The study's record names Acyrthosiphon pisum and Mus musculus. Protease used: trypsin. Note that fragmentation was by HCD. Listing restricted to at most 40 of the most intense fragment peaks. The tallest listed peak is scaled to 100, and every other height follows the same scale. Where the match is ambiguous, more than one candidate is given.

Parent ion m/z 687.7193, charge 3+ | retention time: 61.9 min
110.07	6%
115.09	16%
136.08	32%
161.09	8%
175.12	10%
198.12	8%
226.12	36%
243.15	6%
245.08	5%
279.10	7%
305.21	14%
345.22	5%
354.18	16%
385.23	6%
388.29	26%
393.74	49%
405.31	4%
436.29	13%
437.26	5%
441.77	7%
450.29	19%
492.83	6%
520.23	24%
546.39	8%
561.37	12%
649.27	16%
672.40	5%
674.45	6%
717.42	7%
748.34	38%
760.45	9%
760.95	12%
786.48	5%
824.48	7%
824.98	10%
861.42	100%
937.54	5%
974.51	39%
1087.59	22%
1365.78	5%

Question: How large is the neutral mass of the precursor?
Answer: 2060.136 Da, obtained as 3 × (m/z − 1.00728).

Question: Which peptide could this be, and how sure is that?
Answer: TSPQQK[TMTpro]LIIVEGC[Carbamidomethyl]QR [confident]

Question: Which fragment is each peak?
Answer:
- a2, 161.09
- y1, 175.12
- PQ-CO internal, 198.12
- PQ internal, 226.12
- tag ion, 305.21
- PQQ internal, 354.18
- y4, 520.23
- K[TMTpro]L internal, 546.39
- QK[TMTpro] internal, 561.37
- y5, 649.27
- QK[TMTpro]L internal, 674.45
- y6, 748.34
- y10^2, 760.45
- y10^2 13C, 760.95
- PQQK[TMTpro] internal, 786.48
- y11^2, 824.48
- y11^2 13C, 824.98
- y7, 861.42
- y8, 974.51
- y9, 1087.59

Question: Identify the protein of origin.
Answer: Sodium/potassium-transporting ATPase subunit alpha-1 (Atp1a1, Q8VDN2, Mus musculus), residues 693 to 707 (shared; other genes: 10).